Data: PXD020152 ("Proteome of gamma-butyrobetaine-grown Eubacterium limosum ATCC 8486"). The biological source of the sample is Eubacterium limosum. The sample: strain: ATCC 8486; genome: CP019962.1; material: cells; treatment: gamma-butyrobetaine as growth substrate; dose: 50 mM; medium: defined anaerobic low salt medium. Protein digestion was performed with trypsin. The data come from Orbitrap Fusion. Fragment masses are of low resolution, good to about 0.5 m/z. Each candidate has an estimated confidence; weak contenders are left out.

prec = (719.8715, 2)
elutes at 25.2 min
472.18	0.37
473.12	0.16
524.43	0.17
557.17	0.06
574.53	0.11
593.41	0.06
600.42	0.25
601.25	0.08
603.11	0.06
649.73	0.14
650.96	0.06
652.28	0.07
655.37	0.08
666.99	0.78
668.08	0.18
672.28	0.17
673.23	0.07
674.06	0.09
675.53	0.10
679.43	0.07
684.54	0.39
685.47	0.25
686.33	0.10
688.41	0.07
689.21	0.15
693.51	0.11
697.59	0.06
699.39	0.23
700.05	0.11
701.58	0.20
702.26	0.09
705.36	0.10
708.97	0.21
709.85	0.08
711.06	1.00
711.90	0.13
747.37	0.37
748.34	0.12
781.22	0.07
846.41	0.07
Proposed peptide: EYVNSVFKPAER
How sure: 0.99
Alternatives: none close
PTMs: none
Monoisotopic mass: 1437.7252 Da
Precursor error: +2.2 ppm
Matched intensity: 34%
Bond coverage: 5 of 11
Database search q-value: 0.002
Observed mass: 1437.728 Da
Order taken from the database: Y2-S5, P9-R12
Interpreted peaks: {"472.18": "y4", "593.41": "b5", "600.42": "y5", "601.25": "y5 isotope", "655.37": "y11^2+", "711.06": "parent-H2O^2+", "747.37": "y6", "748.34": "y6 isotope", "846.41": "y7"}